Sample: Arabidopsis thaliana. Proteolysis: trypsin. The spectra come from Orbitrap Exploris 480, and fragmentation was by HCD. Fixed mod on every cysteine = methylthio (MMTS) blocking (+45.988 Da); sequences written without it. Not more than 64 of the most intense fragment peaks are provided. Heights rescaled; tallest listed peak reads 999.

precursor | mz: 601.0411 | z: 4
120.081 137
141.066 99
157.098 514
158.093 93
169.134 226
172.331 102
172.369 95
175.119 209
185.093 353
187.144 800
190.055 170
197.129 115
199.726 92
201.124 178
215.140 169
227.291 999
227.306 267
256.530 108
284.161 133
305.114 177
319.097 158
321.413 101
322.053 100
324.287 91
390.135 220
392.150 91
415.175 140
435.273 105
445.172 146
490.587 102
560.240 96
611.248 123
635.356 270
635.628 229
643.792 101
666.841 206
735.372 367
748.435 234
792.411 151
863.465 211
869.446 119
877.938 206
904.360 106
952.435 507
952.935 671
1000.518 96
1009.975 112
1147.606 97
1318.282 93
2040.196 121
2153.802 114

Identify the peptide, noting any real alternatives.
SPVTICGDIHGQFHDLAELFR, 99%

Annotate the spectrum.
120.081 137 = imm. F
141.066 99 = ?
157.098 514 = a2
158.093 93 = y1-NH3
169.134 226 = ?
172.331 102 = ?
172.369 95 = ?
175.119 209 = y1
185.093 353 = b2
187.144 800 = ?
190.055 170 = ?
197.129 115 = ?
199.726 92 = ?
201.124 178 = ?
215.140 169 = ?
227.291 999 = ?
227.306 267 = ?
256.530 108 = ?
284.161 133 = b3
305.114 177 = ?
319.097 158 = ?
321.413 101 = ?
322.053 100 = int. CGD
324.287 91 = ?
390.135 220 = ?
392.150 91 = ?
415.175 140 = ?
435.273 105 = y3
445.172 146 = ?
490.587 102 = y12^3
560.240 96 = ?
611.248 123 = ?
635.356 270 = y5
635.628 229 = ?
643.792 101 = ?
666.841 206 = y11^2
735.372 367 = y12^2
748.435 234 = y6
792.411 151 = ?
863.465 211 = y7
869.446 119 = ?
877.938 206 = y15^2
904.360 106 = ?
952.435 507 = y16^2
952.935 671 = y16^2 isotope
1000.518 96 = y8
1009.975 112 = ?
1147.606 97 = y9
1318.282 93 = ?
2040.196 121 = ?
2153.802 114 = ?